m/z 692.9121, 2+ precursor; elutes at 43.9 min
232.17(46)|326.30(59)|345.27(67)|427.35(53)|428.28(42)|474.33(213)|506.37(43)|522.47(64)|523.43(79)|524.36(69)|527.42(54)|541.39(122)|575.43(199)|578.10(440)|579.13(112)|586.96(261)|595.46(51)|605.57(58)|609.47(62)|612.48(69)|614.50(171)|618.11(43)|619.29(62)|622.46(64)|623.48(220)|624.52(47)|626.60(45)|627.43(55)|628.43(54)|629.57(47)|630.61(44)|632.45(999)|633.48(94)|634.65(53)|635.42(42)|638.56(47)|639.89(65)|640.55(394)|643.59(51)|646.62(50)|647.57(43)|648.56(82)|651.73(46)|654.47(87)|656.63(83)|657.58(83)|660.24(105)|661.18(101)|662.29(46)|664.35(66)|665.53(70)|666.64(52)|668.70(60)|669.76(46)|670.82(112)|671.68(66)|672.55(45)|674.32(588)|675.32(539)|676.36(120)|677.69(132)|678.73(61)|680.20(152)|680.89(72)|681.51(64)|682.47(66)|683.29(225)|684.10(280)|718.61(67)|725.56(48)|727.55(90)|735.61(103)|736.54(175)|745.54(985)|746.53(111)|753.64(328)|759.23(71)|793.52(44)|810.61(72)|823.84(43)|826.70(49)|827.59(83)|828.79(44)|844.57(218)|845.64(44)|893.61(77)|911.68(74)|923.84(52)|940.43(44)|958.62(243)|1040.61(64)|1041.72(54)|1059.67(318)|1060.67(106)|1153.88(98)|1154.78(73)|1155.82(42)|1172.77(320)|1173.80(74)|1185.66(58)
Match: VILTNVLGTELGR
Match confidence: high
Competing matches: none close
Modifications: none | Calculated mass: 1383.8086 Da | Precursor mass error: +0.8 ppm | Matched intensity: 60% | Backbone bonds with an ion: 10 of 12 | From protein: Sentrin-specific protease 7 (SENP7, Q9BQF6) | Protein's organism: Homo sapiens | Measured neutral mass: 1383.810 Da | Residues the ladder does not order: V1-I2, G12-R13
Assignments: [(232.17, "y2 +GR"), (345.27, "y3 +L"), (474.33, "y4 +E"), (575.43, "y5 +T"), (632.45, "y6 +G"), (745.54, "y7 +L"), (844.57, "y8 +V"), (958.62, "y9 +N"), (1059.67, "y10 +T"), (1172.77, "y11 +L"), (586.96, "y11(2+)"), (326.30, "b3 +VIL"), (427.35, "b4 +T"), (541.39, "b5 +N"), (640.55, "b6 +V"), (753.64, "b7 +L"), (810.61, "b8 +G"), (911.68, "b9 +T"), (1040.61, "b10 +E"), (1153.88, "b11 +L"), (614.50, "y6-H2O"), (727.55, "y7-H2O"), (827.59, "y8-NH3"), (578.10, "y11-H2O(2+)"), (523.43, "b5-H2O"), (622.46, "b6-H2O"), (623.48, "b6-NH3"), (735.61, "b7-H2O"), (736.54, "b7-NH3"), (793.52, "b8-NH3"), (893.61, "b9-H2O"), (612.48, "a6"), (725.56, "a7"), (684.10, "p-H2O(2+)"), (624.52, "b6-NH3 iso1"), (633.48, "y6 iso1"), (746.53, "y7 iso1"), (845.64, "y8 iso1"), (1060.67, "y10 iso1"), (1173.80, "y11 iso1")]

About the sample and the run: Material from Homo sapiens was analysed. The study maps proteins bound to the long non-coding RNA TUG1 in HEK293T cells by CRISPR-guided proximity biotinylation (CARPID) followed by quantitative mass spectrometry, under normal conditions and after camptothecin treatment. MALAT1-targeted CARPID serves as a specificity comparison. Experimental condition: strain: HEK293T; material: cells; treatment: bait: MALAT1-targeting guide RNA; method: CARPID proximity labelling, LC-MS/MS. enzyme=trypsin. The fragment scans are low resolution (about ±0.5 m/z).